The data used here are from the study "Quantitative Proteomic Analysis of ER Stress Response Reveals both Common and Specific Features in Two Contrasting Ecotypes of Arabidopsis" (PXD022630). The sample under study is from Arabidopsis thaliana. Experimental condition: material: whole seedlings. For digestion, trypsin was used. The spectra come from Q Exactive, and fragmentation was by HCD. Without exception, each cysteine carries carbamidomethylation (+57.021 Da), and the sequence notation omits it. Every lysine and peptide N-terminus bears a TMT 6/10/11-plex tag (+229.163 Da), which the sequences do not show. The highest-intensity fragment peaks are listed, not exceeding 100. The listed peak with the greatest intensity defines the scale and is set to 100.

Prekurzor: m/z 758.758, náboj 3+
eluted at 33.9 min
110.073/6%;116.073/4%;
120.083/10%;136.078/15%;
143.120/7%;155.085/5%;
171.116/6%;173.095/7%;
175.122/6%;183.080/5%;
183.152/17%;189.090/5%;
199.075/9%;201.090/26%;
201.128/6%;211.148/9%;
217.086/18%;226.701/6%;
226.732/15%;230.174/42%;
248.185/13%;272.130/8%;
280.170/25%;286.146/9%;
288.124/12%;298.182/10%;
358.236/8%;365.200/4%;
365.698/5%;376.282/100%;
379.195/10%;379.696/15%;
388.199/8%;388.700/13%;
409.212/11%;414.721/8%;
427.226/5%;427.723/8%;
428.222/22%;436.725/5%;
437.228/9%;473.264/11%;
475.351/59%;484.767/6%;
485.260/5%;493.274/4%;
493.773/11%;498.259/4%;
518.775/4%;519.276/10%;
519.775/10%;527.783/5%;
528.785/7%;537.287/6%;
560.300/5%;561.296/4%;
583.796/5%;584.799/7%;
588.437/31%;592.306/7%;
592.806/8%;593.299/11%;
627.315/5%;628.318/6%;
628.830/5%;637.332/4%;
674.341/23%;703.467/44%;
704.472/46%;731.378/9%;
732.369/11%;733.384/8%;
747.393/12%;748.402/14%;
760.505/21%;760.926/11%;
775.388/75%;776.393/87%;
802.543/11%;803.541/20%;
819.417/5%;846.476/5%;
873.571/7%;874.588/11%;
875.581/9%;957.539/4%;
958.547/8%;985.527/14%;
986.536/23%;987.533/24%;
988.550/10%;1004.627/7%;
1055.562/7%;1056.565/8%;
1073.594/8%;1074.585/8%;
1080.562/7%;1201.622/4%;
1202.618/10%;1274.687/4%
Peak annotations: 376.28: y1 +K; 475.35: y2 +V; 588.44: y3 +L; 703.47: y4 +D; 802.54: y5 +V; 873.57: y6 +A; 358.24: b1 +Q; 473.26: b2 +D; 560.30: b3 +S; 674.34: b4 +N; 775.39: b5 +T; 985.53: b7 +PL; 1201.62: b9 +SE; 747.39: a5; 957.54: a7; 272.13: int AEA; 280.17: int PLS-H2O; 286.15: int AVD; 288.12: int SEA; 298.18: int PLS; 427.23: int PLSE; 498.26: int PLSEA; 627.32: int PLSEAE; 230.17: intact tag; 561.30: b3 isotope
Putative peptide: QDSNTPLSEAEAVDLVK (very strong)
PTMs: only the fixed ones
Molecular formula: C92[13C]8H166N22[15N]2O35
Monoisotopic mass: 2273.2157 Da
Measured neutral mass: 2273.252 Da